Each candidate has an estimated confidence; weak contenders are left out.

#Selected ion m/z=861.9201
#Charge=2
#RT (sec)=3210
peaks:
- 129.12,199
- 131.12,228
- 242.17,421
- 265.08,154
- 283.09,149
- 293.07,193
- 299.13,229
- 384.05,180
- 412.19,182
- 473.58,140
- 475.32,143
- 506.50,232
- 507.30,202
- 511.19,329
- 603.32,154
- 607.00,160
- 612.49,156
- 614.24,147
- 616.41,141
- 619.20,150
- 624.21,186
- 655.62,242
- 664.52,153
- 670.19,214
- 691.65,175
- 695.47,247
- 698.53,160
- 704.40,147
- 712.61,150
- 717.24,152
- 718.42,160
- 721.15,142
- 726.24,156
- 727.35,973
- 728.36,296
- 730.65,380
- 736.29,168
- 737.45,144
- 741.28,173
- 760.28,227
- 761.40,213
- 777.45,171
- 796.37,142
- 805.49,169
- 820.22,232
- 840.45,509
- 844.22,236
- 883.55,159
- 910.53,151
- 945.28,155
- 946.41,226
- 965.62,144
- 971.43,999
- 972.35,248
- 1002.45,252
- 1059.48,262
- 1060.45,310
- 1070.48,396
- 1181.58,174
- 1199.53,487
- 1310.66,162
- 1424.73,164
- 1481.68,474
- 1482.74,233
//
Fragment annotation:
y(6)	670.19
y(7) +G	727.35
y(8) +I	840.45
y(9) +M	971.43
y(10) +V	1070.48
y(11) +E	1199.53
y(12)^2+ +Q	664.52
y(13) +P	1424.73
y(14) +G	1481.68
y(14)^2+	741.28
y(15)^2+ +Q	805.49
b(2) +LQ	242.17
b(3) +G	299.13
b(8)	883.55
y(1)-H2O	129.12
y(7) isotope	728.36
y(9) isotope	972.35
y(14) isotope	1482.74
Candidates: {"LQGPQEVMIGYSDSAK": "firm"}
Monoisotopic mass: 1721.8294 Da
Precursor mass error: -2.2 ppm
Explained intensity: 43%
Cleavages seen: 10 of 15
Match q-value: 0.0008

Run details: Proteolysis: trypsin. How were the spectra acquired? On Orbitrap Fusion, using HCD. Fragments were measured at unit resolution, so match them within 0.5 m/z.